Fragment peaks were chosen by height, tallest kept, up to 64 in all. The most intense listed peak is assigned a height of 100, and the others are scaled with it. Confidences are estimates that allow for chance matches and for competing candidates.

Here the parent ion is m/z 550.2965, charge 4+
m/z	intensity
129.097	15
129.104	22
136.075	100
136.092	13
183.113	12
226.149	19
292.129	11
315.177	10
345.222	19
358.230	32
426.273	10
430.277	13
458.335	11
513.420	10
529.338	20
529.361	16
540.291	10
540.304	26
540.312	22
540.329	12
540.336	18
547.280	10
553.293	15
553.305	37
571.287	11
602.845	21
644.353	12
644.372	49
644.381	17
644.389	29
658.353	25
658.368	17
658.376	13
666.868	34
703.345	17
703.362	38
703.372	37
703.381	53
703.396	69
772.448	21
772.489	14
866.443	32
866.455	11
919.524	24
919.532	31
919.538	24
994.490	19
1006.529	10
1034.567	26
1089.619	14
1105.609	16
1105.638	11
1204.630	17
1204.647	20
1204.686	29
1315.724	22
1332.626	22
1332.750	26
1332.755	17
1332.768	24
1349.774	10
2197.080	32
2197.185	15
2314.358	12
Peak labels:
ion	m/z
y3	345.22
y5	529.34
y6	644.37
y7	772.45
y8	919.54
y9	1034.57
y10	1105.61
y10^2	553.31
y11	1204.69
y11^2	602.85
y12	1332.75
y12^2	666.87
y17^3	658.35
b2	226.15
b4	426.27
b5	540.31
b6	703.38
b7	866.44
b8	994.49
b9^2	547.28
y12-NH3	1315.72
int(YQ)	292.13
imm. Y	136.08
Ranking: {"KPSINYYQVADFKDALARV": "almost certain, 99%"}
PTMs: none | Chemical formula: C101H156N26O29 | Error: +1.7 ppm | Cleavages seen: 13 of 18 | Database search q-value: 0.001 | From protein: Ribonuclease T2 (RNASET2, O00584) | Protein positions: 157-175 | Precursor neutral mass: 2197.157 Da

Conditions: The origin of the sample is Homo sapiens. Sample details: run type: fraction series; strain: IHW09004; material: HLA-homozygous B lymphoblastoid cells; medium: RPMI with 15% fetal bovine serum and sodium pyruvate; extract: HLA-DQ-bound peptides (SPVL3 antibody affinity eluate); fraction: RP-HPLC fraction 24. No protease digestion was performed before the peptides were measured. Mass spectrometer used: TripleTOF 5600.